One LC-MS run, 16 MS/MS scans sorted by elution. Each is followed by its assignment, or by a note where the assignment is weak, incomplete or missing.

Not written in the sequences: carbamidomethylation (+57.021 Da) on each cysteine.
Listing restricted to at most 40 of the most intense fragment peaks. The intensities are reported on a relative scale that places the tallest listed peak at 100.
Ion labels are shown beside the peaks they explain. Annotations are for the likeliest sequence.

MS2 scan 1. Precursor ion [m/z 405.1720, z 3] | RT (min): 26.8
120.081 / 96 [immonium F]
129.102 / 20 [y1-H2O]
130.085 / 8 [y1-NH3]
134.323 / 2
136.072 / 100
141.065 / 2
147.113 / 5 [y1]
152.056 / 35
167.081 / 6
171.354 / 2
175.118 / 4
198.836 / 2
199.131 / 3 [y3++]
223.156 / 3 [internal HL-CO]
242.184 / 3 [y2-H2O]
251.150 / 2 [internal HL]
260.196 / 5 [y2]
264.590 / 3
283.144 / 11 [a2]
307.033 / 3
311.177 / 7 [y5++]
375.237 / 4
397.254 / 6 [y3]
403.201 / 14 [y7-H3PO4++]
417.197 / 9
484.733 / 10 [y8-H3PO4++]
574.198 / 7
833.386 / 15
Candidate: FYS[+79.9663]DSHHLK
Match confidence: 0.90
Molecular formula: C52H73N14O18P
Calculated mass: 1212.4965 Da
Mass error: -1.9 ppm
Taxon: Homo sapiens

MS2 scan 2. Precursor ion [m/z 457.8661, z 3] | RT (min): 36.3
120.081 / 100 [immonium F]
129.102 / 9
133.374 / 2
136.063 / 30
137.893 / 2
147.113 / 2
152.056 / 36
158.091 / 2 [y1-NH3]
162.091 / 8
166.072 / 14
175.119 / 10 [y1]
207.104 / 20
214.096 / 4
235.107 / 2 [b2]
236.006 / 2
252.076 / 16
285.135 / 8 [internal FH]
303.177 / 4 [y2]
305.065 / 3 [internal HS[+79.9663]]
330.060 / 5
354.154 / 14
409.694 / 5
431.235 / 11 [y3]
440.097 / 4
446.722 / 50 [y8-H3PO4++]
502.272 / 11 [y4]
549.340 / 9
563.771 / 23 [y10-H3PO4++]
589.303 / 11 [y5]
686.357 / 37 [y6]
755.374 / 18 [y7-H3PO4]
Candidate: FSFHS[+79.9663]PSAQQR
Match confidence: 0.99
Molecular formula: C57H83N18O20P
Calculated mass: 1370.5769 Da
Mass error: -0.3 ppm
Taxon: Homo sapiens

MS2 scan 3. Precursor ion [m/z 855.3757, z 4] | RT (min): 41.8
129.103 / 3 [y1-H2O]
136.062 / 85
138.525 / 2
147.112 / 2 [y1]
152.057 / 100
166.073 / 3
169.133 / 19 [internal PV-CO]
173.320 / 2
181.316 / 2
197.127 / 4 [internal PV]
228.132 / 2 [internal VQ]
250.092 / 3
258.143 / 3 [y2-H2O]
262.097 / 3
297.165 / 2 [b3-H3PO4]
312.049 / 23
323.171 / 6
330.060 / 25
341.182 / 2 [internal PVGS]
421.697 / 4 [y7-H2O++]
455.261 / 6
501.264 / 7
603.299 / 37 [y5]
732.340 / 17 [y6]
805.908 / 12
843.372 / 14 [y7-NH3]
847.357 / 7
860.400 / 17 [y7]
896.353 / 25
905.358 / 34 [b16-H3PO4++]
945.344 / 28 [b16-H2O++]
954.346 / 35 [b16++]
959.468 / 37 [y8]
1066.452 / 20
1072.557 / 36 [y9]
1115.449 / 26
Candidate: ARS[+79.9663]QSSERGNDQES[+79.9663]SQPVGSVIVQEPTEEK
Match confidence: 0.20
Other candidates: ARSQS[+79.9663]SERGNDQES[+79.9663]SQPVGSVIVQEPTEEK - 0.10; ARS[+79.9663]QS[+79.9663]SERGNDQESSQPVGSVIVQEPTEEK - 0.10; ARSQSS[+79.9663]ERGNDQES[+79.9663]SQPVGSVIVQEPTEEK - 0.10

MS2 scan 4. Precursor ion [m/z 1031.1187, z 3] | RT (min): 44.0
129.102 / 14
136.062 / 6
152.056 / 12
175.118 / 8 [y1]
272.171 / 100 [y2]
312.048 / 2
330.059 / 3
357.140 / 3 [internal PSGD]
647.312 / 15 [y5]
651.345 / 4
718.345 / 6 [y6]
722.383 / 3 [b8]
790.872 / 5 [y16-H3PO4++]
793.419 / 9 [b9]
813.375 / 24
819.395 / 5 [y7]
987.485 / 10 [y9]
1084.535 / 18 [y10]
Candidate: AAKPGPAEAPS[+79.9663]PTASPSGDAS[+79.9663]PPATAPYDPR
Match confidence: 0.30
Other candidates: AAKPGPAEAPSPTAS[+79.9663]PSGDAS[+79.9663]PPATAPYDPR - 0.25; AAKPGPAEAPS[+79.9663]PTAS[+79.9663]PSGDASPPATAPYDPR - 0.10; AAKPGPAEAPS[+79.9663]PTASPS[+79.9663]GDASPPATAPYDPR - 0.05

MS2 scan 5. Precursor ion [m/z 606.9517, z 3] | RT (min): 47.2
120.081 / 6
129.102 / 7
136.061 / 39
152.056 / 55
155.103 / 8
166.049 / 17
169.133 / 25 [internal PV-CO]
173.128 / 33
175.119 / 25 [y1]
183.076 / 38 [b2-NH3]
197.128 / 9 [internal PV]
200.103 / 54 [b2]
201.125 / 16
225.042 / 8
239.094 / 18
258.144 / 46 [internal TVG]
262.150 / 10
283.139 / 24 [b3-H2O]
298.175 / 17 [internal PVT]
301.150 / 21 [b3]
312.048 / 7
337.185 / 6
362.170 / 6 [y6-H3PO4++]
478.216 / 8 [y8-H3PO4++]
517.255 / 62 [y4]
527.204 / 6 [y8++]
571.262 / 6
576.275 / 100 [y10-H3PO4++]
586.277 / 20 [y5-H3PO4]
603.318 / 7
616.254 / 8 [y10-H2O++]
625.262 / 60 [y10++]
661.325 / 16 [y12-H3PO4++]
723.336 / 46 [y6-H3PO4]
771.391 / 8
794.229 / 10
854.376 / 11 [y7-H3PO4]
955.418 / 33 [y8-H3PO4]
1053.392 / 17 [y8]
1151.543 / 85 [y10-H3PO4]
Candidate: AQTVGLPVTMHS[+79.9663]PNMR
Match confidence: 0.99
Molecular formula: C73H124N23O25PS2
Calculated mass: 1817.8318 Da
Mass error: +0.8 ppm
Taxon: Homo sapiens

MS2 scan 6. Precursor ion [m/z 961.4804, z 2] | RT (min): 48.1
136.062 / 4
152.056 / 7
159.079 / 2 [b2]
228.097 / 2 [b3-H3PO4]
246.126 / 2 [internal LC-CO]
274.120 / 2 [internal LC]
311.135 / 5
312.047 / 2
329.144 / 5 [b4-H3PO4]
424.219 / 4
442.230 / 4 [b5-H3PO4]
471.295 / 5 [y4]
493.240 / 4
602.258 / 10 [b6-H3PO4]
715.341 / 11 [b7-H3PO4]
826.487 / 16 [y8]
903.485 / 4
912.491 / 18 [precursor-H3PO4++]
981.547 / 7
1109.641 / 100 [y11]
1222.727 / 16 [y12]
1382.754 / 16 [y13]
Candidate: SAS[+79.9663]TLCLPSVGAARPQVK
Match confidence: 0.70
Other candidates: SAST[+79.9663]LCLPSVGAARPQVK - 0.10; S[+79.9663]ASTLCLPSVGAARPQVK - 0.10

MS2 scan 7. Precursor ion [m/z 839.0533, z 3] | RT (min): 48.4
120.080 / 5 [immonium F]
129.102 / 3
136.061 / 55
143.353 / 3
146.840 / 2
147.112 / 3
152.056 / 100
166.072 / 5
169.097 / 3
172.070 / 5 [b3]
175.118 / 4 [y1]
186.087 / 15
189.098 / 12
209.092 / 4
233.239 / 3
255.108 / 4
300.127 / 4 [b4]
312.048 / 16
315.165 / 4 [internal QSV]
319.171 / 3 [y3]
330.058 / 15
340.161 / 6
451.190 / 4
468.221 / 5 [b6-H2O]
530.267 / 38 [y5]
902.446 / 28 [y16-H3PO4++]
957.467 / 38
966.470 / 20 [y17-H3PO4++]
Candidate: GGGQSVQFTDIETLKQES[+79.9663]PNGSR
Match confidence: 0.85
Molecular formula: C101H164N31O42P
Calculated mass: 2514.1388 Da
Mass error: -0.3 ppm
Taxon: Homo sapiens

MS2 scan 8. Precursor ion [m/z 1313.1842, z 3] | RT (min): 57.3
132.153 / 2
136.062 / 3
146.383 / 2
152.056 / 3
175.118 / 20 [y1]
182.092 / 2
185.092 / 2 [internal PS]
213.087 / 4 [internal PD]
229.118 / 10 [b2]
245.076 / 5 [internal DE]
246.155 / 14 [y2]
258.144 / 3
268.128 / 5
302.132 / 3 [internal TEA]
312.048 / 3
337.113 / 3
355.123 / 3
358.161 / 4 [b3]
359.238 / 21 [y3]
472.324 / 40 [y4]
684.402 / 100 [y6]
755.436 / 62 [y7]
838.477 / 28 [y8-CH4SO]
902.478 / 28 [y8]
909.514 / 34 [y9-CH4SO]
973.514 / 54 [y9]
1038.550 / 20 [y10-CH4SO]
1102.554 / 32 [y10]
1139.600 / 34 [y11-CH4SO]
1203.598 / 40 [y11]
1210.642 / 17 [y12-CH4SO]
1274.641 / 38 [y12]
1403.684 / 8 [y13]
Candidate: IDEPST[+79.9663]PYHSMMGDDEDACSDTEATEAM[+15.9949]APDILAR
Match confidence: 0.40
Other candidates: IDEPS[+79.9663]TPYHSMMGDDEDACSDTEATEAM[+15.9949]APDILAR - 0.20; IDEPSTPYHS[+79.9663]MMGDDEDACSDTEATEAM[+15.9949]APDILAR - 0.15; IDEPSTPYHSMMGDDEDACS[+79.9663]DTEATEAM[+15.9949]APDILAR - 0.10
Taxon: Homo sapiens

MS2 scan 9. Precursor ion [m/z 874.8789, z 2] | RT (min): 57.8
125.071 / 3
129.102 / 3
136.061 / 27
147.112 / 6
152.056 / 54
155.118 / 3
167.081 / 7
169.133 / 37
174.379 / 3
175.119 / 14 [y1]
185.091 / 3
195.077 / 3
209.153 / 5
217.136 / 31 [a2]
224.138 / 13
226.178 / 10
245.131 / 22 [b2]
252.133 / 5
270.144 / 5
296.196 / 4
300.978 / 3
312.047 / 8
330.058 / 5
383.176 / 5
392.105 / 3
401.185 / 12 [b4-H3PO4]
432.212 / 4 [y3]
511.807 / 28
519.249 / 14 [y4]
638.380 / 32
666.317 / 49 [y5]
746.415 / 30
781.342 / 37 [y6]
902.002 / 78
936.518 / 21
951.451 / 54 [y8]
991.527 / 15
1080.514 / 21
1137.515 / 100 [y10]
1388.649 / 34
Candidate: IMS[+79.9663]SIGEGIDFSQER
Match confidence: 0.55
Other candidates: IMSS[+79.9663]IGEGIDFSQER - 0.40
Taxon: Homo sapiens

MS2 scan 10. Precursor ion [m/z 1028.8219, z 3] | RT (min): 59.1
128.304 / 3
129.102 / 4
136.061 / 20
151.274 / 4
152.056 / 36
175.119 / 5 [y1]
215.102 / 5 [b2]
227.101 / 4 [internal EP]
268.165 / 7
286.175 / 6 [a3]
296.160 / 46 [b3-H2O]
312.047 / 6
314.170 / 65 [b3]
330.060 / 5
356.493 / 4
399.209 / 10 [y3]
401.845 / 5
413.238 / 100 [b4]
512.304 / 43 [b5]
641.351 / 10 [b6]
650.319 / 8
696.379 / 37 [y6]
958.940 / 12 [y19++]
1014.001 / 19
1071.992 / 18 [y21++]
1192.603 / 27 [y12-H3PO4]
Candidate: [+42.0106]-ATVVVEATEPEPSGSIANPAASTS[+79.9663]PSLSHR
Match confidence: 0.65
Other candidates: [+42.0106]-ATVVVEATEPEPSGSIANPAAS[+79.9663]TSPSLSHR - 0.15; [+42.0106]-ATVVVEATEPEPSGSIANPAAST[+79.9663]SPSLSHR - 0.05
Taxon: Homo sapiens

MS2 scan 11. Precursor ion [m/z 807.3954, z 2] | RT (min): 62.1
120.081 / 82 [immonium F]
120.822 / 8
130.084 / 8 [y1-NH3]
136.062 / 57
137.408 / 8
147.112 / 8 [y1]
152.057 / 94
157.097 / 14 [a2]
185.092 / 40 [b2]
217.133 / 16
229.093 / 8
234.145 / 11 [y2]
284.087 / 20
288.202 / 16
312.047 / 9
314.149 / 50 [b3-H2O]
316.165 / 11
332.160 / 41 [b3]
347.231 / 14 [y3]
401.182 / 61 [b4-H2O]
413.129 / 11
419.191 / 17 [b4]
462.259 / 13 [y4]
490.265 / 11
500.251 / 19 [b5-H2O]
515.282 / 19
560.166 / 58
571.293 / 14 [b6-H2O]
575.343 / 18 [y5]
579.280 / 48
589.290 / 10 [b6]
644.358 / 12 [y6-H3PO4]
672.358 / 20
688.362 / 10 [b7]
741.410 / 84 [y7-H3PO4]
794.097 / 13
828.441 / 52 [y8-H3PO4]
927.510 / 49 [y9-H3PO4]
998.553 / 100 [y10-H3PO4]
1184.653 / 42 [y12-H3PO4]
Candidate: SPFSVAVSPS[+79.9663]LDLSK
Match confidence: 0.85
Other candidates: SPFSVAVS[+79.9663]PSLDLSK - 0.10
Molecular formula: C69H113N16O26P
Calculated mass: 1612.7750 Da
Mass error: +0.8 ppm
Taxon: Homo sapiens

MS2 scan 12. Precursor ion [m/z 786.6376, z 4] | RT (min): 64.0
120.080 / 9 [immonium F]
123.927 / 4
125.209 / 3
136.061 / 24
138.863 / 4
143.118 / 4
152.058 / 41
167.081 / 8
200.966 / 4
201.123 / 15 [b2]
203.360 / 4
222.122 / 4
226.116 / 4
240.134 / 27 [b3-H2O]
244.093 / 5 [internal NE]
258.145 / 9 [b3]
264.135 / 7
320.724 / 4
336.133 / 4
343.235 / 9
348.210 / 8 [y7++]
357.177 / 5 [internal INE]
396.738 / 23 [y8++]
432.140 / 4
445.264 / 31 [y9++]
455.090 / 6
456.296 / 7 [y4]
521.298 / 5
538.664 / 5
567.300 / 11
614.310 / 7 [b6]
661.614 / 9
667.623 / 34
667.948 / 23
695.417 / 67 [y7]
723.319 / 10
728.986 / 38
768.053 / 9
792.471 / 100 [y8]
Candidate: LSGINEIPRPFS[+79.9663]PPVTSNTS[+79.9663]PPPAAPLAR
Match confidence: 0.45
Other candidates: LSGINEIPRPFS[+79.9663]PPVTSNT[+79.9663]SPPPAAPLAR - 0.15; LSGINEIPRPFS[+79.9663]PPVTS[+79.9663]NTSPPPAAPLAR - 0.10; LSGINEIPRPFS[+79.9663]PPVT[+79.9663]SNTSPPPAAPLAR - 0.05

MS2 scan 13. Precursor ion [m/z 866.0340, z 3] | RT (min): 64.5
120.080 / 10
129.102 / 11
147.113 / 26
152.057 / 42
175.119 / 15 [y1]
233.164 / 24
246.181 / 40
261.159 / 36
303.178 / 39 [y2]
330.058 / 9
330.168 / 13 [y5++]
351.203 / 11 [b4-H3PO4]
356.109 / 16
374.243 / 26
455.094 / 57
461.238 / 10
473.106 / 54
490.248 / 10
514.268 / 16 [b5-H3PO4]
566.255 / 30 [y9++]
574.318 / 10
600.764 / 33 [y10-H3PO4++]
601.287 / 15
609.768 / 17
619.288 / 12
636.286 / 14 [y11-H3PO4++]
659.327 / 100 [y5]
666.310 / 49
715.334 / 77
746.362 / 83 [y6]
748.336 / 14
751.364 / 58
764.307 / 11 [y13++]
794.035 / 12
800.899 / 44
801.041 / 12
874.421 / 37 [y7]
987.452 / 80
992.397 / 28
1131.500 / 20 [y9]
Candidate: LS[+79.9663]PAYSLGSLTGAS[+79.9663]PCQSPCVQR
Match confidence: 0.85
Other candidates: LSPAYSLGS[+79.9663]LTGAS[+79.9663]PCQSPCVQR - 0.05
Molecular formula: C102H168N30O41P2S2
Calculated mass: 2595.0900 Da
Mass error: -3.8 ppm
Taxon: Homo sapiens

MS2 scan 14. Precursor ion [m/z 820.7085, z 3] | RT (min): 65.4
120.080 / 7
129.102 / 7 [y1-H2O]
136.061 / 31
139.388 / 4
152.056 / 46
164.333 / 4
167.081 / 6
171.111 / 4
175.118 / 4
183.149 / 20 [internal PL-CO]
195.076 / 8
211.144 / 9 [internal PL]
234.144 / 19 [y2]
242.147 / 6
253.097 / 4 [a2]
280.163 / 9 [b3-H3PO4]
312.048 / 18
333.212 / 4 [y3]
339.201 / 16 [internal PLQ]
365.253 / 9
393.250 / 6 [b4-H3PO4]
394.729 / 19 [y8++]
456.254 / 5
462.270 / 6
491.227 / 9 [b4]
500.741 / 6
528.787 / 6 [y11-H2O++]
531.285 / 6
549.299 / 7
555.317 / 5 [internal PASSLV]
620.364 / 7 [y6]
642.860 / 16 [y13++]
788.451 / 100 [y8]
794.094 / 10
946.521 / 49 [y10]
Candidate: IS[+79.9663]PLSS[+79.9663]PCSSPLQGTPASSLVSK
Match confidence: 0.40
Other candidates: IS[+79.9663]PLSSPCSS[+79.9663]PLQGTPASSLVSK - 0.25; IS[+79.9663]PLS[+79.9663]SPCSSPLQGTPASSLVSK - 0.10; IS[+79.9663]PLSSPCS[+79.9663]SPLQGTPASSLVSK - 0.05

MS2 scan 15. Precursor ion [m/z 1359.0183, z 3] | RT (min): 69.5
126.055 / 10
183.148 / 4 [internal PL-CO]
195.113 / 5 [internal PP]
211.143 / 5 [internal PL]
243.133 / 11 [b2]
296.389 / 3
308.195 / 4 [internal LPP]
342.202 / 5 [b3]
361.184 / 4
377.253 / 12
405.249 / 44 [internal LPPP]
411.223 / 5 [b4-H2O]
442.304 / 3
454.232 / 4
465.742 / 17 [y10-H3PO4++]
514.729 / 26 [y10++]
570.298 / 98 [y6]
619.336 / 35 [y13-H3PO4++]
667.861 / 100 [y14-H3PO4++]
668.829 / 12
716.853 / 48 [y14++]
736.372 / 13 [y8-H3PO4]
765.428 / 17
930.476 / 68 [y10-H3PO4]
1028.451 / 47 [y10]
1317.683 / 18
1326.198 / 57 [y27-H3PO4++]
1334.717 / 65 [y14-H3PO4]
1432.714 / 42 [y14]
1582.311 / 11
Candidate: LEVSVDGLTLSPDPEERPGAEGAPLLPPPLPPPS[+79.9663]PPGSGR
Match confidence: 0.60

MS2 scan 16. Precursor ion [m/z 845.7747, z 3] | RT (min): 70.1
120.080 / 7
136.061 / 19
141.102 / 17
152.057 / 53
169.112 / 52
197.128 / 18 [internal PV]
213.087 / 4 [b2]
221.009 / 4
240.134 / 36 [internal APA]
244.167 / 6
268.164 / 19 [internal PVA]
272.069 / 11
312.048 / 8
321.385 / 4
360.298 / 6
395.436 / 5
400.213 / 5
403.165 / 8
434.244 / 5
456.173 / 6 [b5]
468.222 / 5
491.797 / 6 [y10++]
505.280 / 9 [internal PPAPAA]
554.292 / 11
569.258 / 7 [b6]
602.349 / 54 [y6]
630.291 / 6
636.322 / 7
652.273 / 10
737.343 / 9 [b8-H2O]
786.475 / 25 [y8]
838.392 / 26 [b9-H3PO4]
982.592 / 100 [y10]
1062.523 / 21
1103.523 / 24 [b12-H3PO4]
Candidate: DPAGDISVT[+79.9663]PPAPAALPVALPTVASK
Match confidence: 0.60
Other candidates: DPAGDIS[+79.9663]VTPPAPAALPVALPTVASK - 0.30
Taxon: Homo sapiens

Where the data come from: This sample is of Homo sapiens origin. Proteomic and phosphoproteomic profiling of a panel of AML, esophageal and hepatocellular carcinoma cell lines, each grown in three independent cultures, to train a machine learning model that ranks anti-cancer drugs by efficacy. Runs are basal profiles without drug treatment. Experimental condition: material: cancer cell line. The enzyme used for digestion was trypsin. The instrument in this experiment was Q Exactive Plus.